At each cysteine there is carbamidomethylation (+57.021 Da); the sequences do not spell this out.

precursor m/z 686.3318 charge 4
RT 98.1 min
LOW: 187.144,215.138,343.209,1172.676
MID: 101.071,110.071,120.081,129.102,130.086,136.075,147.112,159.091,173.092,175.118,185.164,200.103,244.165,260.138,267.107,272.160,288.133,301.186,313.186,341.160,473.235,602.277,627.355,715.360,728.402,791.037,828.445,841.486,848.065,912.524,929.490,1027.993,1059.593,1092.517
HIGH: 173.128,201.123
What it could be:
#1 SLATWEN(+0.98)ENKIHCTQTLLEGDGPK (confidence 45%)
#2 SLATWENEN(+0.98)KIHCTQTLLEGDGPK (confidence 35%)
#3 SLATWENENKIHCTQ(+0.98)TLLEGDGPK (confidence 20%)
The peaks do not settle the modification site.
Measured neutral mass: 2741.298 Da
Peak annotations, taking the likeliest candidate: 147.112 is y1, 244.165 is y2, 301.186 is y3, 473.235 is y5, 602.277 is y6, 715.360 is y7, 828.445 is y8, 929.490 is y9, 1027.993 is y18++, 1092.517 is y19++, 848.065 is y22+++, 201.123 is b2, 272.160 is b3, 129.102 is y1-H2O, 130.086 is y1-NH3, 173.128 is a2, 173.092 is int. AT, 187.144 is int. TL-CO, 215.138 is int. TL, 260.138 is int. TW-CO, 288.133 is int. TW, 101.071 is imm. Q, 110.071 is imm. H, 159.091 is imm. W

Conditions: The biological material was derived from Homo sapiens. Conditions of this sample: method: strong cation exchange fractionation; extract: strong cation exchange peptide fraction; fraction: SCX fraction X. Protease for the digest: trypsin. Peptide fragmentation: HCD.